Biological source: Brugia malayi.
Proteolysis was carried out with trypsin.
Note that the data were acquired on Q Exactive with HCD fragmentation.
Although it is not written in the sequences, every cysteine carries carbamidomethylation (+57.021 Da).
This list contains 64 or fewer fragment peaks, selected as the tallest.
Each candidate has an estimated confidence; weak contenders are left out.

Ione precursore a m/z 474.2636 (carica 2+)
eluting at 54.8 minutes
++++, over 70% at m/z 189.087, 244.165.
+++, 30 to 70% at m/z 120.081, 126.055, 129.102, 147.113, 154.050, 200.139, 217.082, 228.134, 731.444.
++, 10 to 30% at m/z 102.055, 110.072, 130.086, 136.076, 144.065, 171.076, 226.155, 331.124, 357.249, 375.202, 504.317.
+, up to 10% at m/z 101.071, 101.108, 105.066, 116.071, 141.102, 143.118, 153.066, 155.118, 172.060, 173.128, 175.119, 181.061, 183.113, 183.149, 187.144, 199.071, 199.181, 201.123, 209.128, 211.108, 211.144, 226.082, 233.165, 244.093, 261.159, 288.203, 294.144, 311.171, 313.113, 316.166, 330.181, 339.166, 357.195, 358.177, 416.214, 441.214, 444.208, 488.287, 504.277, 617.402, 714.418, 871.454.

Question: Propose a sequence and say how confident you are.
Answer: SENIFLPK
Est. probability: 99%

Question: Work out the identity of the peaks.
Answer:
* 101.108 = immonium K
* 102.055 = immonium E
* 120.081 = immonium F
* 129.102 = y_1-H2O
* 130.086 = y_1-NH3
* 147.113 = y_1
* 183.149 = int. LP-CO
* 189.087 = a_2
* 199.071 = b_2-H2O
* 200.139 = int. NI-CO
* 211.144 = int. LP
* 217.082 = b_2
* 226.082 = int. EN-H2O
* 226.155 = y_2-H2O
* 228.134 = int. NI
* 233.165 = int. IF-CO
* 244.093 = int. EN
* 244.165 = y_2
* 261.159 = int. IF
* 313.113 = b_3-H2O
* 331.124 = b_3
* 357.249 = y_3
* 375.202 = int. NIF
* 416.214 = a_4
* 444.208 = b_4
* 488.287 = int. NIFL
* 504.317 = y_4
* 617.402 = y_5
* 714.418 = y_6-NH3
* 731.444 = y_6

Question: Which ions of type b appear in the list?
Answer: b2, b3 and b4.

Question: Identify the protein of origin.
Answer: BMA-ILE-1 (bma-ile-1, A0A0I9N661), residues 218 to 225.

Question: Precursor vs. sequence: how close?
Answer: Theoretical m/z = 474.2635, thus error = +0.3 ppm.